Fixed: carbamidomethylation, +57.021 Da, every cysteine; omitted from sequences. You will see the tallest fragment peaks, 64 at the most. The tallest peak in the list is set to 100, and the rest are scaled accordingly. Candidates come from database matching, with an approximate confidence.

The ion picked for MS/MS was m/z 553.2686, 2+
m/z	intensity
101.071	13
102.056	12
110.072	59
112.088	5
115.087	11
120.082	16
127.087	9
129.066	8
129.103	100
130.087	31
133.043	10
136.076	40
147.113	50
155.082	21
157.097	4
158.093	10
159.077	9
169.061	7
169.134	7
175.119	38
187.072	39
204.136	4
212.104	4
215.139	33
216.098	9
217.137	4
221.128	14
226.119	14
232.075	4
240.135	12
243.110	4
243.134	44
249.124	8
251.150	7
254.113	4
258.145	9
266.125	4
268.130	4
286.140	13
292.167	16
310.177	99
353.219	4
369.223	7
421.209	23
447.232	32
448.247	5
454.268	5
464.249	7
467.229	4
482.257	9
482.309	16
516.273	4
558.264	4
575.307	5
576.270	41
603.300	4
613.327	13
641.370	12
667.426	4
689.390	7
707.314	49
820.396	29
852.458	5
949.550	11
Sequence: EGVLMESANR
Match confidence: 99%
Mods: none
Formula: C44H76N14O17S
Calculated monoisotopic mass: 1104.5234 Da
Cleavages seen: 6 of 9
Measured neutral mass: 1104.523 Da
Order not fixed by the main ion series: E1-G2, S7-N9
Fragment ions: 175.119 = y1 +R, 447.232 = y4 +SAN, 576.270 = y5 +E, 707.314 = y6 +M, 820.396 = y7 +L, 187.072 = b2 +EG, 286.140 = b3 +V, 158.093 = y1-NH3, 558.264 = y5-H2O, 169.061 = b2-H2O, 268.130 = b3-H2O, 102.056 = a1, 159.077 = a2, 258.145 = a3, 112.088 = Imm-R-NH3

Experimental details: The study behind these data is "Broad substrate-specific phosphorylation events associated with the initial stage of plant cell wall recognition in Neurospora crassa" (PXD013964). Sample origin: Neurospora crassa. Recorded for this sample: strain: FGSC 2489; genotype: wild type; medium: Vogel's salts, pre-grown on 2% sucrose; treatment: D-xylose; dose: 2 mM; time: 2 minute. The sample was digested using trypsin. These spectra were measured on Q Exactive.